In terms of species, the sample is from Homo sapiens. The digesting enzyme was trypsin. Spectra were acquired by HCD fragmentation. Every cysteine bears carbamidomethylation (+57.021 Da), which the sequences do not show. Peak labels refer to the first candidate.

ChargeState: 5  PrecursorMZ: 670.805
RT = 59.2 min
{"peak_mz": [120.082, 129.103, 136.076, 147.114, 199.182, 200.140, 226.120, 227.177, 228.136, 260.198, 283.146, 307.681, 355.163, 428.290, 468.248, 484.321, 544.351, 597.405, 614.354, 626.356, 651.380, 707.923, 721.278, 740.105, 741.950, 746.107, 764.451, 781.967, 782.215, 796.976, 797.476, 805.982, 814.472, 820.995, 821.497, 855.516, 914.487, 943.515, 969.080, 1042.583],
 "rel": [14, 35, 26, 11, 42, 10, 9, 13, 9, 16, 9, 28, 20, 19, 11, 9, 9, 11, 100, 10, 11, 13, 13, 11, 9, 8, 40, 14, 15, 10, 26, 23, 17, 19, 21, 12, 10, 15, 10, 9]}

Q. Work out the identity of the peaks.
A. 147.114 -> y1 +K; 260.198 -> y2 +I; 614.354 -> y5 +PQE; 307.681 -> y5^2; 814.472 -> y7 +SL; 943.515 -> y8 +E; 1042.583 -> y9 +V; 741.950 -> y13^2; 805.982 -> y14^2 +Q; 855.516 -> y15^2 +V; 969.080 -> y17^2 +NL; 227.177 -> b2 +LI; 597.405 -> b5 +KEI; 764.451 -> b13^2; 820.995 -> b14^2 +L; 129.103 -> y1-18; 796.976 -> y14-18^2; 797.476 -> y14-17^2; 199.182 -> a2; 200.140 -> internal-AK; 226.120 -> internal-PQ; 228.136 -> internal-IN; 355.163 -> internal-PQE; 468.248 -> internal-LPQE; 136.076 -> immonium Y; 821.497 -> b14^2+i

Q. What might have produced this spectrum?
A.
  LIKEIKNYIQGINLVQAKKLVESLPQEIK 99%

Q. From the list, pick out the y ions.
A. y1, y2, y5, y7, y8, y9, y13, y14, y15 and y17.

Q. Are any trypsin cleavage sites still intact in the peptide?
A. The number of missed sites is 4: after K3, K6, K18 and K19.

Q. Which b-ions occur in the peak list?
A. b2, b5, b13 and b14.

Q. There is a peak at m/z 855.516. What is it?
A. The peak at m/z 855.516 comes from y15^2, that is, the last 15 residues (VQAKKLVESLPQEIK), charge 2+.